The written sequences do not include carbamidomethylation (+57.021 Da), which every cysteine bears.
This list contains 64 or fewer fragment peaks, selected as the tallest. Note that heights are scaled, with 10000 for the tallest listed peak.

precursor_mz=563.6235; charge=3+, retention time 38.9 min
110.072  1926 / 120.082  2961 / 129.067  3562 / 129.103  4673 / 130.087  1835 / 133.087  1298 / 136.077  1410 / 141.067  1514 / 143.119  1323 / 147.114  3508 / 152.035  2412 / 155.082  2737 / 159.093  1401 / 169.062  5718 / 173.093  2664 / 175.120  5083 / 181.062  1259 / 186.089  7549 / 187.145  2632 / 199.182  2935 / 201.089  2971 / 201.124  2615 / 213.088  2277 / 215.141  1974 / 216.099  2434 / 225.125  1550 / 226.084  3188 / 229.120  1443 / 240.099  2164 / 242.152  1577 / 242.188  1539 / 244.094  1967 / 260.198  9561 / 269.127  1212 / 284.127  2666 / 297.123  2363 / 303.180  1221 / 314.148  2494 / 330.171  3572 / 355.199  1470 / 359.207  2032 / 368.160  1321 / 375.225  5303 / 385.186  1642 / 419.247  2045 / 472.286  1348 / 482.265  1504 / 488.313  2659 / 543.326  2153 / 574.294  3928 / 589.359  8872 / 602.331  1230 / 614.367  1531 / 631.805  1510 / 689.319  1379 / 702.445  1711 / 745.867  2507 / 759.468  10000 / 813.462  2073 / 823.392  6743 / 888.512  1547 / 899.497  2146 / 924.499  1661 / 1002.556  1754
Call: GQQASSQNEGLTIDLK
Probability: 99%
PTMs: none
Precursor mass error: +6.5 ppm
Matched intensity: 44%
Cleavages seen: 12 of 15
Protein's organism: Homo sapiens
Order taken from the database: G1-Q2, S5-Q7
Peaks accounted for: 147.11 = y1, 260.20 = y2, 375.23 = y3, 488.31 = y4, 589.36 = y5, 702.45 = y6, 759.47 = y7, 888.51 = y8, 1002.56 = y9, 186.09 = b2, 314.15 = b3, 385.19 = b4, 129.10 = y1-H2O, 130.09 = y1-NH3, 242.19 = y2-H2O, 169.06 = b2-NH3, 297.12 = b3-NH3, 368.16 = b4-NH3, 330.17 = int. TID

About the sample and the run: The sample under study is from Homo sapiens. Dissociation method: HCD.